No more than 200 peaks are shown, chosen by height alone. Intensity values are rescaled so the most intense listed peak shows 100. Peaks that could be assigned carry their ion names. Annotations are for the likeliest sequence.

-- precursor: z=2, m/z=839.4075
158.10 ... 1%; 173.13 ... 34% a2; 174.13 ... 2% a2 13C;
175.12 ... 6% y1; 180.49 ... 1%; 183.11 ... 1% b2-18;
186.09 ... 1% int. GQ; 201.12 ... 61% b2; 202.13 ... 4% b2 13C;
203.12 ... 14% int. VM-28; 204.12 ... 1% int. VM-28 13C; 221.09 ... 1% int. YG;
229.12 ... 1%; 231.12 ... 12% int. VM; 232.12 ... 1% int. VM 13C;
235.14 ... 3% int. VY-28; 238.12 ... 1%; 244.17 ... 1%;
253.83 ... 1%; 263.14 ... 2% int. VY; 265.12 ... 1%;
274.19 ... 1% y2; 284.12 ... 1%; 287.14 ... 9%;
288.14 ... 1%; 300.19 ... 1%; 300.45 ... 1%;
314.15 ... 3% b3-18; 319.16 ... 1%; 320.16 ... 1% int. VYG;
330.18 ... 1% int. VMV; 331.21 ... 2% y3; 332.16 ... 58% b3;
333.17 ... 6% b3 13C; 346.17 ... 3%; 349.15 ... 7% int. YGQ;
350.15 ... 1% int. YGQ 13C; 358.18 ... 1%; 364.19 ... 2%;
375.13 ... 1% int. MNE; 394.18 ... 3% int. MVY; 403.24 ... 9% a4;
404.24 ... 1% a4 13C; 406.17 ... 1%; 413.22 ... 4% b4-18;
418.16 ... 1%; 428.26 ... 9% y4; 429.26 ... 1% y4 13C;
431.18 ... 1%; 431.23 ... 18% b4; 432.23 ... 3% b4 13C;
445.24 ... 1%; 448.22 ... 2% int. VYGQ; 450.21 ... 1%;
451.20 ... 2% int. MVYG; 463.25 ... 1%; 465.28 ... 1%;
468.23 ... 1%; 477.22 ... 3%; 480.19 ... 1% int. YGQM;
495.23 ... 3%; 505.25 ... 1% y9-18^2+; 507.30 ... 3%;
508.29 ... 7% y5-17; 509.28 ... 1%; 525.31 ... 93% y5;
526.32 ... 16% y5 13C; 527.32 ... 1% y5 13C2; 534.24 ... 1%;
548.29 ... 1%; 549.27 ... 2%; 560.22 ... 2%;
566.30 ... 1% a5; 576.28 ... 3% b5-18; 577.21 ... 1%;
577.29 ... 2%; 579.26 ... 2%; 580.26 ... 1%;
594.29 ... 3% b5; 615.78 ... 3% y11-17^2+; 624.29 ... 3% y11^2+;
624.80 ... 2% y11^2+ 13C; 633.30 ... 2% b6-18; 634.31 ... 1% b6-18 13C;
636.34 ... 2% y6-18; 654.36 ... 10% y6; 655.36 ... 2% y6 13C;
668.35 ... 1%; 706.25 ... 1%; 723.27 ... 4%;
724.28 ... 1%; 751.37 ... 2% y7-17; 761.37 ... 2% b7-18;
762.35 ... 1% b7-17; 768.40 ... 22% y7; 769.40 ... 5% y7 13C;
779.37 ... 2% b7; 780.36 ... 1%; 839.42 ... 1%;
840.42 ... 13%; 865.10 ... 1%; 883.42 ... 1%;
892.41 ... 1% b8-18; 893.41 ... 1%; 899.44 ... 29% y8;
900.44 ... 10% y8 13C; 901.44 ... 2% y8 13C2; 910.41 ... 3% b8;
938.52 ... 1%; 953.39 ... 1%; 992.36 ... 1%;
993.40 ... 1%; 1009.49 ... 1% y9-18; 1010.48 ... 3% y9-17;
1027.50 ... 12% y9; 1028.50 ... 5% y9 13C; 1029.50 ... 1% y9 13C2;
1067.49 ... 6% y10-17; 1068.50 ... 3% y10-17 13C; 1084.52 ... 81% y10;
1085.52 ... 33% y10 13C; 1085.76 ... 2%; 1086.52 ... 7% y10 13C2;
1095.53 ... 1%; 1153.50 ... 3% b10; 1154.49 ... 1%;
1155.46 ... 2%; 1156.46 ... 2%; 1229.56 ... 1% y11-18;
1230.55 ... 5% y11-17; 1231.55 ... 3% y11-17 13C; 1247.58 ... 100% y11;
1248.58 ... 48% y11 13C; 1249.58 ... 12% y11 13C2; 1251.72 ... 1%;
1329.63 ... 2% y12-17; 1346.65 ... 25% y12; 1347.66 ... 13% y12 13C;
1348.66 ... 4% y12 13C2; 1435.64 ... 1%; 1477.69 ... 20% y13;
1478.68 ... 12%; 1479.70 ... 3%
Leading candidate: TVMVYGQMNEPPGVR
Confidence: firm
PTMs: none
Formula: C72H116N20O22S2
Calculated mass: 1676.8014 Da
Bond coverage: 13 of 14
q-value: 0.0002
Protein: ATP synthase subunit beta (atpD, O67828)
Location: 216-230
Taxon: Aquifex aeolicus
Termini: one end was not made by the enzyme

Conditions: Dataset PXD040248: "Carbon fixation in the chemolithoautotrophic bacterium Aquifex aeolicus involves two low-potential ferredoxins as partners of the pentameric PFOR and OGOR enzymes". The sample under study is from Aquifex aeolicus. The sample: strain: VF5; material: cells; medium: SME mineral medium with thiosulfate under H2/CO2; time: late exponential phase; extract: total protein extract (5% SDS), S-Trap digestion. Enzyme used for proteolysis: trypsin. Run on Q Exactive, fragmented with HCD.